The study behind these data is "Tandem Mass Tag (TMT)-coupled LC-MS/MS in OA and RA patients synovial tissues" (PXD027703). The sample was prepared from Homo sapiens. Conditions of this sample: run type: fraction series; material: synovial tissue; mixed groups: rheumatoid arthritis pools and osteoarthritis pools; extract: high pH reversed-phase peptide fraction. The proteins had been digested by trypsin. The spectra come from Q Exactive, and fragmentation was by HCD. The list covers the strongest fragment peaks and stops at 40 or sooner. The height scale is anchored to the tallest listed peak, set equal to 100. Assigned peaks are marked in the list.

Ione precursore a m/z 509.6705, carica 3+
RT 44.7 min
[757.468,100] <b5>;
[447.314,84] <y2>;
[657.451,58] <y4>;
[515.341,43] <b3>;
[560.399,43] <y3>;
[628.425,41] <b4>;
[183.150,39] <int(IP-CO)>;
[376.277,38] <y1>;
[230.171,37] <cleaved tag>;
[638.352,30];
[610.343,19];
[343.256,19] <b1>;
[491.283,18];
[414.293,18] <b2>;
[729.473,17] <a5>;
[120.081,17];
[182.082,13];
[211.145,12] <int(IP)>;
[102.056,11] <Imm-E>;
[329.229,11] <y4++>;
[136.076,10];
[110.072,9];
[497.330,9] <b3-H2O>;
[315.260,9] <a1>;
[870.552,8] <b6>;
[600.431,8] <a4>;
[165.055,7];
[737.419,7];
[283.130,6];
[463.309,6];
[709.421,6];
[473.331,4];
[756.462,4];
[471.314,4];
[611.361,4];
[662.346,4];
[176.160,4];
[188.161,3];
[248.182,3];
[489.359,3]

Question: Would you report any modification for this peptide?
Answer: Yes: a TMT 6/10/11-plex tag on the N-terminus and a TMT 6/10/11-plex tag on K10.

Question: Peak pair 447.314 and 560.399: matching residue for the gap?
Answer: Spacing 113.085 -> leucine or isoleucine (L/I), residue mass 113.084.

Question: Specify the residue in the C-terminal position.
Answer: K, lysine.

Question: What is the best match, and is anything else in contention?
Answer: [+229.1629]-IATLEIPLAK[+229.1629] (confidence 0.99)

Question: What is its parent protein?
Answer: Titin (TTN, Q8WZ42), residues 4625 to 4634.

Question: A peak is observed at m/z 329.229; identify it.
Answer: m/z 329.229 is due to y4++, that is, the last 4 residues (PLAK), charge 2+.

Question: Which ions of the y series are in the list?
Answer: y1, y2, y3 and y4.